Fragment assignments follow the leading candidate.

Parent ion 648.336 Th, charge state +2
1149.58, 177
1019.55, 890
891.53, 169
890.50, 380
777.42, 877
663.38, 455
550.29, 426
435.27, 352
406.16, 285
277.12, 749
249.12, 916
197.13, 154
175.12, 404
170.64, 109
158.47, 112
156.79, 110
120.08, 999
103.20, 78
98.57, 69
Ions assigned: {"y1 +R": 175.12, "y3 +LF": 435.27, "y4 +D": 550.29, "y5 +I": 663.38, "y6 +N": 777.42, "y7 +L": 890.50, "y8 +E": 1019.55, "b2 +FE": 277.12, "b3 +E": 406.16, "a2": 249.12, "Imm-F": 120.08}
Suggested sequence: FEELNIDLFR
Match confidence: 99%
Modifications: none; Chemical formula: C60H90N14O18; Monoisotopic mass: 1294.6558 Da; Bonds covered: 7 of 9; Protein: Heat shock 70 kDa protein 3 (HSP70-3, O65719); Location: 308-317; Order not fixed by the main ion series: F1-E2, L8-F9

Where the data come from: organism=Arabidopsis thaliana. Sample details: material: seedlings; time: 1 week old; genotype: wild type; treatment: GFP-Trap pull-down; extract: GFP-Trap immunoprecipitate, on-bead digest. The protease here was trypsin. Fragment spectra were generated by HCD and measured on Orbitrap Eclipse.